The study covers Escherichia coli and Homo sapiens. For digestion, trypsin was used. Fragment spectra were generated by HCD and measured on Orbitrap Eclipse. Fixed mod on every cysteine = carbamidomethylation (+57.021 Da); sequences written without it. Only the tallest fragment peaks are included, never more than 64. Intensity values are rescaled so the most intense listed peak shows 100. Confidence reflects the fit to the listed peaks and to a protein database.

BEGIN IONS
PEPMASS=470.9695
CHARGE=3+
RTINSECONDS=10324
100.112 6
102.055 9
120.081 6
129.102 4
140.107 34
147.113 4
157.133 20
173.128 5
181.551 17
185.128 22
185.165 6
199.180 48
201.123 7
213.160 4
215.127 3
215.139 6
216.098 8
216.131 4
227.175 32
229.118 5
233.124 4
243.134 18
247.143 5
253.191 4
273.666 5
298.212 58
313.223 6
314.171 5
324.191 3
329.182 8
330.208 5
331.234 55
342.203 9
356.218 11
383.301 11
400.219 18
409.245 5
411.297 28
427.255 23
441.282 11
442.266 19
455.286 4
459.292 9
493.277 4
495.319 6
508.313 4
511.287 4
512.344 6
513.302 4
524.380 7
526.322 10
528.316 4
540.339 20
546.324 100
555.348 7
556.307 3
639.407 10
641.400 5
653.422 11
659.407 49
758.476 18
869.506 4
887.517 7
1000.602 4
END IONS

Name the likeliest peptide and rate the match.
LIALLEVLSQK(prop)K (confidence 0.90)

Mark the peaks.
147.113 (y1), 331.234 (y2), 459.292 (y3), 546.324 (y4), 273.666 (y4²⁺), 659.407 (y5), 330.208 (y5²⁺), 758.476 (y6), 887.517 (y7), 1000.602 (y8), 227.175 (b2), 298.212 (b3), 411.297 (b4), 524.380 (b5), 653.422 (b6), 129.102 (y1-H2O), 313.223 (y2-H2O), 441.282 (y3-H2O), 442.266 (y3-NH3), 528.316 (y4-H2O), 641.400 (y5-H2O), 869.506 (y7-H2O), 199.180 (a2), 383.301 (a4), 157.133 (int. IA-CO), 173.128 (int. LS-CO), 185.128 (int. IA), 185.165 (int. VL-CO), 201.123 (int. LS), 213.160 (int. VL), 215.139 (int. LE-CO), 216.098 (int. SQ), 229.118 (int. EV), 243.134 (int. LE), 324.191 (int. LEV-H2O), 329.182 (int. LSQ), 342.203 (int. LEV), 356.218 (int. LLE), 400.219 (int. SQK(prop)), 427.255 (int. ALLE), 455.286 (int. LLEV), 513.302 (int. LSQK(prop)), 102.055 (E immonium)

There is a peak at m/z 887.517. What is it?
The signal at m/z 887.517 corresponds to y7, namely the last 7 residues (EVLSQKK), charge 1+.